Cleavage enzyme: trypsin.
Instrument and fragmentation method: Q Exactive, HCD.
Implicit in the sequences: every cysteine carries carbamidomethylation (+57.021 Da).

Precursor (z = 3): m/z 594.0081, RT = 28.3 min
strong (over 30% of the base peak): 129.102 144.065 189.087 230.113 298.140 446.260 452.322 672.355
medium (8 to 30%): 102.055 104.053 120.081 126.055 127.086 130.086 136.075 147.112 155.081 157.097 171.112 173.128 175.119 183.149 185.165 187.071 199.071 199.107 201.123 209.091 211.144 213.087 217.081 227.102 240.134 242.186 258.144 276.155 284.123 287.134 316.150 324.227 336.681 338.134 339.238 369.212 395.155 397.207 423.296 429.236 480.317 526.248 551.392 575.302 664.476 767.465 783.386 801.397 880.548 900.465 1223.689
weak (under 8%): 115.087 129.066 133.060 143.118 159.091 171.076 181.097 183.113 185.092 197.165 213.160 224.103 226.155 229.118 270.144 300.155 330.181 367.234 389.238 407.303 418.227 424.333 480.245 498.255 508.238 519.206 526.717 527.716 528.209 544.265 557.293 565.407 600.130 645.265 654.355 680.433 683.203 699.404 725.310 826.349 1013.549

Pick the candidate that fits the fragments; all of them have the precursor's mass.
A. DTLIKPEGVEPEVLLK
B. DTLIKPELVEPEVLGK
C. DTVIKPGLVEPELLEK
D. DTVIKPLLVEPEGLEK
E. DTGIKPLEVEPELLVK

The answer is D, DTVIKPLLVEPEGLEK. b and y ions with a match: 2 for A, 2 for B, 7 for C, 16 for D and 3 for E.

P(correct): 0.99
Peak labels:
mz,ion
102.06,imm(E)
129.10,y1-H2O
130.09,y1-NH3
147.11,y1
189.09,a2
199.07,b2-H2O
217.08,b2
258.14,y2-H2O
276.16,y2
284.12,internal-PEG
298.14,b3-H2O
300.16,internal-EGL
316.15,b3
324.23,internal-PLL
336.68,y6²⁺
339.24,internal-IKP
389.24,y3
397.21,internal-PEGL
423.30,internal-PLLV
429.24,b4
446.26,y4
452.32,internal-IKPL
526.25,internal-PEGLE
557.29,y5-H2O
575.30,y5
672.36,y6
767.47,b7
783.39,y7-H2O
801.40,y7
880.55,b8
900.47,y8
1013.55,y9
1223.69,y11